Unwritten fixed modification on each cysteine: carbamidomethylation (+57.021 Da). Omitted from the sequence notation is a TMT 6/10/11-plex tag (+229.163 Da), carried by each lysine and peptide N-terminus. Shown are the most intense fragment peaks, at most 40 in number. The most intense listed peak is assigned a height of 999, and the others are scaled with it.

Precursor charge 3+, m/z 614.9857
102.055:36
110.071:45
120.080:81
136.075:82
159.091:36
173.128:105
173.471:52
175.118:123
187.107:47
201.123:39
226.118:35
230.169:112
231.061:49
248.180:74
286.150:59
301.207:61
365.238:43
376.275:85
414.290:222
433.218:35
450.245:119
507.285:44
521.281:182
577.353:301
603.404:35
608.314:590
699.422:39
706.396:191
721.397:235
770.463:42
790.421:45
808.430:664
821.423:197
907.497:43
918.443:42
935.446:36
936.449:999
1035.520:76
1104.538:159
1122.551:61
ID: ALYEDDVSLSAFQR
Match probability: 0.99
Modified residues: only the fixed ones; Formula: C79[13C]4H128N19[15N]O27; Calculated mass: 1841.9362 Da; Precursor mass error: -0.5 ppm; Matched intensity: 90%; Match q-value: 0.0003; Source protein: Uncharacterized protein (CTHT_0046680, G0S9Q0); Protein's organism: Chaetomium thermophilum
Peak assignments: 102.055 immonium E; 120.080 immonium F; 136.075 immonium Y; 173.128 SL-CO internal; 175.118 y1+; 187.107 VS internal; 201.123 SL internal; 230.169 cleaved tag; 231.061 DD internal; 286.150 y2-NH3+; 301.207 b1+; 414.290 b2+; 433.218 y3-NH3+; 450.245 y3+; 521.281 y4+; 577.353 b3+; 608.314 y5+; 706.396 b4+; 721.397 y6+; 790.421 y7-H2O+; 808.430 y7+; 821.423 b5+; 907.497 y8+; 918.443 b6-H2O+; 936.449 b6+; 1035.520 b7+; 1104.538 b8-H2O+; 1122.551 b8+

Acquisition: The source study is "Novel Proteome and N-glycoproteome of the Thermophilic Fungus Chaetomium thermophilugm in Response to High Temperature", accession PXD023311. Biological source: Thermochaetoides thermophila. Sample conditions: strain: CGMCC 3.17990; material: mycelium; medium: CCM medium; time: 3 days growth; temperature: 30, 50 and 55 °C mixed in one TMT set; fraction: 12. Proteolytic enzyme: trypsin. Spectra from Q Exactive Plus, fragmentation method HCD.